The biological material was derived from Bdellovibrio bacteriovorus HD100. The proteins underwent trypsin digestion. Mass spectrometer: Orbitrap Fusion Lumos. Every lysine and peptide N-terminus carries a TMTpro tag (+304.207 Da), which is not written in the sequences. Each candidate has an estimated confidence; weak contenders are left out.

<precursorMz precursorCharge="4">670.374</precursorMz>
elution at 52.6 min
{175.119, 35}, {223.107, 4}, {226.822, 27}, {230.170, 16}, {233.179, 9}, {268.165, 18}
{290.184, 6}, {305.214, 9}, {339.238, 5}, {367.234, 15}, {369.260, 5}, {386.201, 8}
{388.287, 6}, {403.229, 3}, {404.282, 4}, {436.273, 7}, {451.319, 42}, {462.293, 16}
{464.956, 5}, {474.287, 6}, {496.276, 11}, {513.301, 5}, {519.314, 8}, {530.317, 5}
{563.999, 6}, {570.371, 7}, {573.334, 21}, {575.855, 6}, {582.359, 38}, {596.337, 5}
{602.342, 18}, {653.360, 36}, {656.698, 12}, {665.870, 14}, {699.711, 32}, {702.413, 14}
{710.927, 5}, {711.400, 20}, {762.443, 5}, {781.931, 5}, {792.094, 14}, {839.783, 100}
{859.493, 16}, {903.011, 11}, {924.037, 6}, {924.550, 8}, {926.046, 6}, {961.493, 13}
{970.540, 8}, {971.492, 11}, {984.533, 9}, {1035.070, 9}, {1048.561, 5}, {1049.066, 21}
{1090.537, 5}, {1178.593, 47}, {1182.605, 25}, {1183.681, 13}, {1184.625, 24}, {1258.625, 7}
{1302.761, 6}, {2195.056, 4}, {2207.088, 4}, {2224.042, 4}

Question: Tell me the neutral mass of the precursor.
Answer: A neutral mass of 2677.467 Da follows from (m/z − 1.00728) × 4.

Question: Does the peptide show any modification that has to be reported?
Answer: Negative.

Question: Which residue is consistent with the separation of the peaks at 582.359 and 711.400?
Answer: The spacing comes out at 129.041. That corresponds to glutamate (E), residue mass 129.043.

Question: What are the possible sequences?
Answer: KADNIRNPAESYEMK [99%]

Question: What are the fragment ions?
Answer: y1 451.319, y2 582.359, b13+++ 699.711, b13++ 1049.066, b10+++ 573.334, y3 711.400, b11+++ 602.342, b10++ 859.493, b3++ 462.293, b7-NH3++ 702.413, precursor-H2O++++ 665.870, y5 961.493, b12+++ 656.698, b11++ 903.011, y14++ 971.492, b12++ 984.533, intact tag 305.214, b4++ 519.314, y8 1258.625, b6+++ 436.273, b7+++ 474.287, b5++ 575.855, b7++ 710.927, b1++ 369.260, b9+++ 530.317, y6 1090.537

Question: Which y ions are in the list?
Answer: y1, y2, y3, y5, y6, y8 and y14.

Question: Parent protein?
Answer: Uncharacterized protein TP-0789 domain-containing protein (Bd3159, Q6MIJ7), residues 27 to 41.

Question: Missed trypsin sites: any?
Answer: 2 missed: after K1 and R6.